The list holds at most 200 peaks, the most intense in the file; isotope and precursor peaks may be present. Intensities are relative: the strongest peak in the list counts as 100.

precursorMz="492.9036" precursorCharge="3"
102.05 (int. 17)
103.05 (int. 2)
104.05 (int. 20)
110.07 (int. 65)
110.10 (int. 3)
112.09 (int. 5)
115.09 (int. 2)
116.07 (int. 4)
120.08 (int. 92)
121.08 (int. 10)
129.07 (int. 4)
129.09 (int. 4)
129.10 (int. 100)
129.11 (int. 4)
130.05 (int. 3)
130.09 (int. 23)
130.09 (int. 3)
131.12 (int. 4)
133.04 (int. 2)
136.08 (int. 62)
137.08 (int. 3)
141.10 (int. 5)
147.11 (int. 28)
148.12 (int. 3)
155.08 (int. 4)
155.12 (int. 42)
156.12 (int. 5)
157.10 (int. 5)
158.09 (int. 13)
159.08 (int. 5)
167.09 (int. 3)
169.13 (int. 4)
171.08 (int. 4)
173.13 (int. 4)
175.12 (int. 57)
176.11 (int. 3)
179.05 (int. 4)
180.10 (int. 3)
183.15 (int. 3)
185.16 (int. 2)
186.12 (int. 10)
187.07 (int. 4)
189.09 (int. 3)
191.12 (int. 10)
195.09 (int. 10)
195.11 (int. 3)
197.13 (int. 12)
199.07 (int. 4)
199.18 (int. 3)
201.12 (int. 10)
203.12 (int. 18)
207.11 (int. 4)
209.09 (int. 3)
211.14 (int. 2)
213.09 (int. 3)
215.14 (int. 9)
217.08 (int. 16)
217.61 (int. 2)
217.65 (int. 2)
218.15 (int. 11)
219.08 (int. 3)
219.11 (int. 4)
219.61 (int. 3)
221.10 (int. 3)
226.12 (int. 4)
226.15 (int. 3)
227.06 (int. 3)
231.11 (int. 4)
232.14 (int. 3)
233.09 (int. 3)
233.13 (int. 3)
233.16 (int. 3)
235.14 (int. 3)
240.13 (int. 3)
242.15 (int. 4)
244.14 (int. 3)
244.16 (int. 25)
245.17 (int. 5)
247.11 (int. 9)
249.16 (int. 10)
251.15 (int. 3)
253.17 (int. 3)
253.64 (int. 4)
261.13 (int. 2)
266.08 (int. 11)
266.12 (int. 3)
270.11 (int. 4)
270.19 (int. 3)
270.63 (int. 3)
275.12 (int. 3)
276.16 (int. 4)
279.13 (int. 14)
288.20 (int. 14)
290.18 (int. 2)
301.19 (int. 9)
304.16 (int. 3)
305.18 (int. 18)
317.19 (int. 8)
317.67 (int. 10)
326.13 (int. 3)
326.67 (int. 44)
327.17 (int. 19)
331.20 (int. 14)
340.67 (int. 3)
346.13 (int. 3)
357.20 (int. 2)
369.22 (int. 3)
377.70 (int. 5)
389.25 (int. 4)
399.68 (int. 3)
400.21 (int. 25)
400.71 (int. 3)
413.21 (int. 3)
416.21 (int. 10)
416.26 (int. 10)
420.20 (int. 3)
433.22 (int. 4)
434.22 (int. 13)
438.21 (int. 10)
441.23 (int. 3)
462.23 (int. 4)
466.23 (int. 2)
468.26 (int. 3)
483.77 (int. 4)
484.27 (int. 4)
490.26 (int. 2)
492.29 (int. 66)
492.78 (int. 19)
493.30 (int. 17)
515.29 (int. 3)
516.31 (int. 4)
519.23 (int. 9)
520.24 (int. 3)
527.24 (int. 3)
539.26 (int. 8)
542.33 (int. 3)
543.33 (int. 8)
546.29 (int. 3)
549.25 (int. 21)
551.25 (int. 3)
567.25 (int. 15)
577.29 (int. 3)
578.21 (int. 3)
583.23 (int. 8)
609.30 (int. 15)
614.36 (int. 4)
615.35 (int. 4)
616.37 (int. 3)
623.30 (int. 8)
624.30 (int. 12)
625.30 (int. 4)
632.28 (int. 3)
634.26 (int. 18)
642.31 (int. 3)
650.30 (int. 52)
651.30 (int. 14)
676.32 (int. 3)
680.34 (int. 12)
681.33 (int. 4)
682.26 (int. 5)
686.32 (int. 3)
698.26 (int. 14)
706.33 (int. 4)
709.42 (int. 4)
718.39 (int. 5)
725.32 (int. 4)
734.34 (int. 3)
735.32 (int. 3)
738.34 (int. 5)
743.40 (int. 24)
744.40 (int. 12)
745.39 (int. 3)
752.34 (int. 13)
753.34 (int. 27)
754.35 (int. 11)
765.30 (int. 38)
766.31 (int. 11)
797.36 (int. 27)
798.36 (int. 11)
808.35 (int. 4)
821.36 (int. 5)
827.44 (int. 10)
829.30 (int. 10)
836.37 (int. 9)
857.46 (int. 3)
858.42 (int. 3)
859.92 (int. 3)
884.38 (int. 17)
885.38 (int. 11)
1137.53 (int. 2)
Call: HGKDELFTDESAK
Est. probability: 0.99
Competing matches: none close
Theoretical neutral mass: 1475.6892 Da
Precursor mass error: -0.2 ppm
Matched intensity: 32%
Bonds covered: 10 of 12
Source protein: CPT2 (MEDL_45356, A0A8S3TUW5)
Stretches of unproven order: H1-G2, K3-D4
Interpreted peaks:
102.05 immonium E
110.07 immonium H
120.08 immonium F
121.08 immonium F iso1
129.10 y1-H2O
130.09 y1-NH3
147.11 y1
148.12 y1 iso1
167.09 a2
195.09 b2
201.12 y2-NH3
218.15 y2
219.61 b4++
266.12 y5-H2O++
275.12 b5-H2O++
305.18 y3
340.67 b6++
416.21 y4-H2O
420.20 b4-H2O
434.22 y4
438.21 b4
539.26 a5
549.25 y5
567.25 b5
632.28 y6-H2O
650.30 y6
651.30 y6 iso1
680.34 b6
797.36 y7
798.36 y7 iso1

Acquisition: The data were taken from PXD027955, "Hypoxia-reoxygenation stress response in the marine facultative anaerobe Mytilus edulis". Taxon: Mytilus edulis. Recorded for this sample: material: digestive gland mitochondria; extract: phosphoprotein enrichment; treatment: normoxic control. Cleavage enzyme: trypsin. Data were collected on Q Exactive.